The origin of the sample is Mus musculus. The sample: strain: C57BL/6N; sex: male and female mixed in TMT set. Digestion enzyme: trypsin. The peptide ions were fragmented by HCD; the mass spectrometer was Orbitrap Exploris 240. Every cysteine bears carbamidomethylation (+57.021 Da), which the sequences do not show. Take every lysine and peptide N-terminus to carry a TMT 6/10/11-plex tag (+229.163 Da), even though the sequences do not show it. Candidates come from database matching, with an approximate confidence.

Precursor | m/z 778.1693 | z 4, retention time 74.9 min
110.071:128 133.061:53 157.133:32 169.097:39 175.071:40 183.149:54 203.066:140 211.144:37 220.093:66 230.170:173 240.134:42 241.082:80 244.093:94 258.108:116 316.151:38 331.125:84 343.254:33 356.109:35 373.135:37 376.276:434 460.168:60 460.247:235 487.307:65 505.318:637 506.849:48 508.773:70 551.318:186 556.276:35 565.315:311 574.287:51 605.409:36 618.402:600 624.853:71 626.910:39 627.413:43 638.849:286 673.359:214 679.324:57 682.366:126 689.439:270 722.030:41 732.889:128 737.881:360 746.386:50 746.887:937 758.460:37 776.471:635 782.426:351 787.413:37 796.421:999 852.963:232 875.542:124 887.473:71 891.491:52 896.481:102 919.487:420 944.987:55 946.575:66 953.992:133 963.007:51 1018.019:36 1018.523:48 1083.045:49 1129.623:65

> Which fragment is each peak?
ion	m/z
y1	376.276
y2	505.318
y3	618.402
y4	689.439
y5	776.471
y6	875.542
y7	946.575
b1	343.254
b4	782.426
b5	919.487
b5 2+	460.247
b6 2+	508.773
b7	1129.623
b7 2+	565.315
b8 2+	638.849
b9 2+	682.366
b10 2+	746.887
b11 2+	796.421
b12 2+	852.963
b13 2+	896.481
b14 2+	953.992
b15 2+	1018.019
y2-H2O	487.307
y5-H2O	758.460
b9-H2O 2+	673.359
b10-H2O 2+	737.881
b11-H2O 2+	787.413
b13-H2O 2+	887.473
b14-H2O 2+	944.987
a5	891.491
int(SD-CO)	175.071
int(PI-CO)	183.149
int(SD)	203.066
int(PI)	211.144
int(DQ)	244.093
int(QE)	258.108
int(SEV)	316.151
int(SDQ)	331.125
int(DQE)	373.135
int(SDQE)	460.168
int(PIFSE)	574.287
Imm-H	110.071
tag ion	230.170
b15 2+ M+1	1018.523

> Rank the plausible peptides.
LFYEHPIFSEVISDQEAVSALEK
Chance of being right: 0.99

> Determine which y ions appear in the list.
y1, y2, y3, y4, y5, y6 and y7.

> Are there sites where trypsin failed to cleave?
No missed sites.

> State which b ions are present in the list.
b1, b4, b5, b6, b7, b8, b9, b10, b11, b12, b13, b14 and b15.

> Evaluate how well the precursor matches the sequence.
The deviation from the calculated m/z of 778.1679 is +1.8 ppm.